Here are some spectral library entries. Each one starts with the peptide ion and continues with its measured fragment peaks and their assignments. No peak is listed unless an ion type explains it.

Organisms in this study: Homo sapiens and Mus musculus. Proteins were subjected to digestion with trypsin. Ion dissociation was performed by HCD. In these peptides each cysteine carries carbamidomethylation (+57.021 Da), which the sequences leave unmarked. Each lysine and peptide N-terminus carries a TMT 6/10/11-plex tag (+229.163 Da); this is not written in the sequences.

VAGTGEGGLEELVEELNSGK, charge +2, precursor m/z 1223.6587
230.170  100 [whole tag]
259.093  4 [int(EE)]
301.244  30 [a1]
329.239  41 [b1]
372.281  5 [a2]
376.276  17 [y1]
400.276  22 [b2]
433.298  19 [y2]
457.297  13 [b3]
520.330  21 [y3]
530.349  7 [a4]
558.345  11 [b4]
587.373  3 [a5]
615.365  7 [b5]
634.372  18 [y4]
716.417  7 [a6]
744.409  13 [b6]
747.457  13 [y5]
801.432  5 [b7]
858.456  11 [b8]
876.498  9 [y6]
943.541  4 [a9]
971.535  6 [b9]
1005.542  10 [y7]
1100.578  7 [b10]
1104.610  6 [y8]
1215.153  6 [precursor-17^2]
1229.621  9 [b11]
1230.624  9 [b11 13C]
1342.705  5 [b12]
1343.709  6 [b12 13C]
Confidence: 99%

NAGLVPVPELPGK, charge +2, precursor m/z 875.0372
227.101  8 [int(PE)]
230.169  78 [whole tag]
340.186  13 [int(PEL)]
344.212  16 [b1]
376.274  28 [y1]
387.254  5 [a2]
415.248  15 [b2]
433.293  5 [y2]
472.270  36 [b3]
530.348  100 [y3]
557.358  27 [a4]
585.354  98 [b4]
643.431  22 [y4]
656.427  14 [a5]
684.422  96 [b5]
781.475  5 [b6]
869.526  64 [y6]
880.539  21 [b7]
1065.644  46 [y8]
1164.710  7 [y9]
Confidence: 99%

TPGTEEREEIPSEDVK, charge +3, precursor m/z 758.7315
230.169  100 [whole tag]
303.222  25 [a1]
331.217  29 [b1]
376.275  35 [y1]
475.342  41 [y2]
629.806  14 [b9^2]
715.374  11 [b5]
806.437  14 [y5]
900.426  18 [b14^2]
903.494  43 [y6]
972.489  27 [y15^2]
Confidence: 99%

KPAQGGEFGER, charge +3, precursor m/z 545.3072
120.080  7 [Imm-F]
158.092  6 [y1-17]
175.119  28 [y1]
230.170  100 [whole tag]
294.218  12 [b1^2]
499.314  7 [b6^2]
508.252  7 [y4]
563.836  13 [b7^2]
564.337  15 [b7^2 13C]
751.339  7 [y7]
1047.489  20 [y10]
1048.490  26 [y10 13C]
Confidence: 99%

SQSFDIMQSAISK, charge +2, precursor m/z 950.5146
230.169  100 [whole tag]
317.201  16 [b1]
376.274  43 [y1]
417.265  7 [a2]
445.259  20 [b2]
463.307  38 [y2]
532.290  15 [b3]
576.392  10 [y3]
647.424  10 [y4]
734.459  19 [y5]
794.386  73 [b5]
862.517  8 [y6]
907.469  25 [b6]
941.508  10 [precursor-18^2]
993.552  17 [y7]
1038.512  17 [b7]
1106.641  15 [y8]
1253.608  10 [b9]
1368.742  7 [y10]
Confidence: 99%

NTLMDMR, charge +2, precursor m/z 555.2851
112.087  1 [Imm-R-17]
158.092  6 [y1-17]
175.119  20 [y1]
219.079  2 [int(MD-28)]
230.170  16 [whole tag]
247.074  2 [int(MD)]
289.132  8 [y2-17]
306.159  100 [y2]
316.218  2 [a1]
344.212  7 [b1]
404.159  1 [y3-17]
417.263  3 [a2]
445.259  10 [b2]
530.348  3 [a3]
546.774  2 [precursor-17^2]
558.343  12 [b3]
689.375  9 [b4]
766.354  2 [y6]
787.382  3 [b5-17]
804.406  46 [b5]
Confidence: 99%